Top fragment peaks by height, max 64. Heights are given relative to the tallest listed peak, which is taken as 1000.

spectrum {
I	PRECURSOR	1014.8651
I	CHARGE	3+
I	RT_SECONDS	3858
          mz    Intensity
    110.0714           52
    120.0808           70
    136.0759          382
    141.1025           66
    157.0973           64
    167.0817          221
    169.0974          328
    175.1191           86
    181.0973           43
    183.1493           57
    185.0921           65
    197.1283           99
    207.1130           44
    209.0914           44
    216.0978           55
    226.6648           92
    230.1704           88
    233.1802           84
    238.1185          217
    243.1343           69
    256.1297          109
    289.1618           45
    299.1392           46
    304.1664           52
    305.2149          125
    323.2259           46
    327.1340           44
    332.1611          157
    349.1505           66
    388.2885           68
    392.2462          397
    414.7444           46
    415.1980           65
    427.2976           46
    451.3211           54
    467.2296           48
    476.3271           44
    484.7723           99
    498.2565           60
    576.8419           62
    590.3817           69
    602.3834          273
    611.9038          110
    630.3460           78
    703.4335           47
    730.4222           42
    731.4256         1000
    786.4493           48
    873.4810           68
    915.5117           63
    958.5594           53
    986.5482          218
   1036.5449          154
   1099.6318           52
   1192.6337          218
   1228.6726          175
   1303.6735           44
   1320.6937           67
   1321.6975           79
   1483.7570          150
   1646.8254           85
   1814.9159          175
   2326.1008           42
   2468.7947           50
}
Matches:
  [TMTpro]-SPIEPSALEPAYYQGVYSRPVLNTS [high, 99%]
Modifications: a TMTpro tag on the N-terminus | Theoretical neutral mass: 3041.5671 Da | Precursor mass error: +2.1 ppm | Intensity explained: 77% | From protein: Hepatocyte nuclear factor 3-alpha (FOXA1, P55317) | Measured neutral mass: 3041.573 Da
Matched peaks: 731.4256 b4+, 392.2462 b1+, 136.0759 imm(Y), 169.0974 internal-PA, 602.3834 b3+, 167.0817 internal-PS-H2O, 986.5482 b7+, 1192.6337 y11+, 238.1185 internal-PSA-H2O, 1228.6726 b9+, 1814.9159 y16+, 332.1611 internal-PAY, 1036.5449 y9+, 1483.7570 y13+, 305.2149 cleaved tag, 256.1297 internal-PSA, 197.1283 internal-PV, 1646.8254 y14+, 1321.6975 y12+ isotope, 630.3460 y6+, 243.1343 internal-IE, 873.4810 y8+, 1320.6937 y12+, 141.1025 internal-PA-CO, 349.1505 internal-YQG, 185.0921 internal-PS, 157.0973 internal-GV, 915.5117 b6+, 498.2565 internal-PSALE, 216.0978 internal-NT, 958.5594 a7+, 1099.6318 b8+, 786.4493 y7+, 703.4335 a4+, 299.1392 internal-YY-CO, 1303.6735 y12-NH3+, 327.1340 internal-YY

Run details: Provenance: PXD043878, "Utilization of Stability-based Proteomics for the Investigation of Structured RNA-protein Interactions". Sample organism: Homo sapiens. Recorded for this sample: strain: LNCaP; material: nuclear lysate. The sample was digested using trypsin. Which instrument and fragmentation? Orbitrap Exploris 480 and HCD.